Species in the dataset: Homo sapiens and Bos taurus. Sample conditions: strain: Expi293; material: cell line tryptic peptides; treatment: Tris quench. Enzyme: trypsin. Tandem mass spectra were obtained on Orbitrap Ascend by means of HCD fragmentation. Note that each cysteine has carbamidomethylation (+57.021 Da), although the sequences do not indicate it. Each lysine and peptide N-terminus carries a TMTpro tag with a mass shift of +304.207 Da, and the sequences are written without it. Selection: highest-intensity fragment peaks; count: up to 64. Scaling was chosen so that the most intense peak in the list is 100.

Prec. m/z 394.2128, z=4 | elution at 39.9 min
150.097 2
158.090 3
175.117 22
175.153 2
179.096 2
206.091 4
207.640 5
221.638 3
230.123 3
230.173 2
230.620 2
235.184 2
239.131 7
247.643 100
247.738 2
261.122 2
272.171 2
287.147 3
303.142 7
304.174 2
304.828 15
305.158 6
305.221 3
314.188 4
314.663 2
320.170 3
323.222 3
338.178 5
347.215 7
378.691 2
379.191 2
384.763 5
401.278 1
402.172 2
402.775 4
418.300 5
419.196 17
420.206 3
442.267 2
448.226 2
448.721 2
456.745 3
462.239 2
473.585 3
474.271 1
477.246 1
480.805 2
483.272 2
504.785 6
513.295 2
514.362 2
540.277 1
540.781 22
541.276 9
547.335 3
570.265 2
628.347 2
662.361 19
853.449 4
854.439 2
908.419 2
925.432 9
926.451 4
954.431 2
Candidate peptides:
1. LEDFRDYRR | confident
Theoretical neutral mass: 1572.8333 Da
Share of listed intensity explained: 59%
Cleavages seen: 6 of 8
Stretches of unproven order: F4-R5, Y7-R8
Marked peaks: 247.643 y3^2+, 175.117 y1, 540.781 b6^2+, 662.361 b3, 304.828 y6^3+, 239.131 y3-NH3^2+, 305.158 y4^2+, 418.300 b1, 314.188 y2-NH3, 320.170 int. YR, 158.090 y1-NH3, 456.745 y6^2+, 547.335 b2, 570.265 y8-NH3^2+, 448.226 y6-NH3^2+, 483.272 b5^2+, 304.174 int. FR, 477.246 y3-NH3, 474.271 b5-H2O^2+